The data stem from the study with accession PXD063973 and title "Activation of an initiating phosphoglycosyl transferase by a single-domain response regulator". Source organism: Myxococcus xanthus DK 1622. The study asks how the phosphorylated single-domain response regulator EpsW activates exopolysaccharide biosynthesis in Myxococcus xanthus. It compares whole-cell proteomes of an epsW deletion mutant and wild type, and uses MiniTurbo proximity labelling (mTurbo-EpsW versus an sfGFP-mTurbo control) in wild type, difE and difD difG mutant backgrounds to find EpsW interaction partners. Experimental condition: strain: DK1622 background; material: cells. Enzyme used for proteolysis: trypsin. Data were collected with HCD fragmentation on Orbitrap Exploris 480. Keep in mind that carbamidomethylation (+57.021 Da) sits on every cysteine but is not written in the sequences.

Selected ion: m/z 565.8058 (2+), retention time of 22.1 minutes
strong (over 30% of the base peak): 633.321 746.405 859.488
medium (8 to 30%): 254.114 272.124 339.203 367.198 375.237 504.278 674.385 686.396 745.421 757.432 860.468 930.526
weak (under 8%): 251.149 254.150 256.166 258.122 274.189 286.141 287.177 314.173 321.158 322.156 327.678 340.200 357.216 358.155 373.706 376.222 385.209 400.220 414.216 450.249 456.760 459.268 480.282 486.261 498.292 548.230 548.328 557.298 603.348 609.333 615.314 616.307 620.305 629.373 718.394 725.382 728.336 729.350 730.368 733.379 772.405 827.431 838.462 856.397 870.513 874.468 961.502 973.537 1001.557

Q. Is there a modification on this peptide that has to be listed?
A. None.

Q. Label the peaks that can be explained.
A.
m/z 746.405: y6
m/z 633.321: y5
m/z 859.488: y7
m/z 930.526: y8
m/z 272.124: b3
m/z 504.278: y4
m/z 367.198: b4-H2O
m/z 375.237: y3
m/z 254.114: b3-H2O
m/z 385.209: b4
m/z 357.216: a4
m/z 557.298: prec-NH3²⁺
m/z 615.314: y5-H2O
m/z 480.282: b5-H2O
m/z 1001.557: y9
m/z 373.706: y6²⁺
m/z 274.189: y2
m/z 256.166: AAL internal
m/z 456.760: y8-H2O²⁺
m/z 498.292: b5

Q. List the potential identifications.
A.
- EAALLEETVR (0.99)

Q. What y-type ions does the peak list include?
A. y2, y3, y4, y5, y6, y7, y8 and y9.

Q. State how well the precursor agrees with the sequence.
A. With a calculated m/z of 565.8062, the error comes to -0.8 ppm.